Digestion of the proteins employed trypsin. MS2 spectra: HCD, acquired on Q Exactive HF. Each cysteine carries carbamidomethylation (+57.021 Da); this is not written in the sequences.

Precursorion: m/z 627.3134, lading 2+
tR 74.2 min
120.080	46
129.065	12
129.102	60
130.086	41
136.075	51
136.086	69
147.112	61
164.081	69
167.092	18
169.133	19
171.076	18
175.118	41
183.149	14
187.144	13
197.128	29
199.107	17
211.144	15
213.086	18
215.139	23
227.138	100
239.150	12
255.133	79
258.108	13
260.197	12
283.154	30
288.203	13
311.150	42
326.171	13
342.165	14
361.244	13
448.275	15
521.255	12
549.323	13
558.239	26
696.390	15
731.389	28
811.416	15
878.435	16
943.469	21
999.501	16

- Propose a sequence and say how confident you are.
  1. (+26)-HFPDPLASSEK	0.85

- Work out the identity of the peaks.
  b1 164.08
a1 136.09
y1 147.11
y1-H2O 129.10
imm(F) 120.08
b2 311.15
y1-NH3 130.09
a2 283.15
y7 731.39
y9 943.47
internal-DPL 326.17
y5 521.26

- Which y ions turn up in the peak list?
  y1, y5, y7 and y9.

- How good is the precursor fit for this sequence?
  Calculation gives m/z 627.3117, hence an error of +2.7 ppm.

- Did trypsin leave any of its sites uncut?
  No.

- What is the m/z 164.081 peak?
  m/z 164.081: b1, the first residue (H), charge 1+.